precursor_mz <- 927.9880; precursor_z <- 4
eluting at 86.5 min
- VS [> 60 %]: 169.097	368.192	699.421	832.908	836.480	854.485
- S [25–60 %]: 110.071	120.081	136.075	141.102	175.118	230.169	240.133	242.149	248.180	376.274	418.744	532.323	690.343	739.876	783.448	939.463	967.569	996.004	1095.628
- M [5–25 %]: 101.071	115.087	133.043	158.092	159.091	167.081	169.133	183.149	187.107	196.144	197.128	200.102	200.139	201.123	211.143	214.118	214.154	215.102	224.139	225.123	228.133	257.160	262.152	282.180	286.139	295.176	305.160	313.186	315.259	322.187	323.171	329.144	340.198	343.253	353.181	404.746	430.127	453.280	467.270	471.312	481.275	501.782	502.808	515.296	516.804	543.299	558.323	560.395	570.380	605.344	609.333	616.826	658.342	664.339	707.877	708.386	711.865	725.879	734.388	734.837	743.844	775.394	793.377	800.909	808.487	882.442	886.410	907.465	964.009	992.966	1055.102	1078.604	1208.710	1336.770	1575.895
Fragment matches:
* 101.071 = immonium Q
* 110.071 = immonium H
* 120.081 = immonium F
* 133.043 = immonium C(cam)
* 158.092 = y1-NH3
* 175.118 = y1
* 230.169 = whole tag
* 240.133 = int(PAA)
* 282.180 = int(LPA)
* 286.139 = int(VAD)
* 305.160 = y2-NH3
* 313.186 = int(AQL)
* 315.259 = a1
* 322.187 = y2
* 329.144 = int(DVN)
* 343.253 = b1
* 368.192 = int(PAAQ)
* 418.744 = b5²⁺
* 467.270 = b6²⁺
* 471.312 = b2
* 481.275 = int(PAAQL)
* 515.296 = y4-NH3
* 532.323 = y4
* 570.380 = b3
* 609.333 = int(PAAQLQ)
* 699.421 = b4
* 808.487 = a5
* 836.480 = b5
Top hit: (tmt)-LQVEHPC(cam)TEMVADVNLPAAQLQIAM(ox)GIPLFR picked at isotope +2 (confidence 60%); alternatively (tmt)-LQVEHPC(cam)TEM(ox)VADVNLPAAQLQIAMGIPLFR picked at isotope +2 (confidence 25%)
Protein's organism: Mus musculus
Measured neutral mass: 3707.923 Da (M+2 peak)

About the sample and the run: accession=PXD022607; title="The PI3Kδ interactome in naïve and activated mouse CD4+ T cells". Sample organism: Mus musculus. Recorded for this sample: material: CD4+ T cell blasts; extract: streptavidin affinity purification; mixed: p110δ-AviTag vs control pull-down, unstimulated vs TCR-stimulated. Protease used: trypsin. Which instrument and fragmentation? Q Exactive Plus and HCD.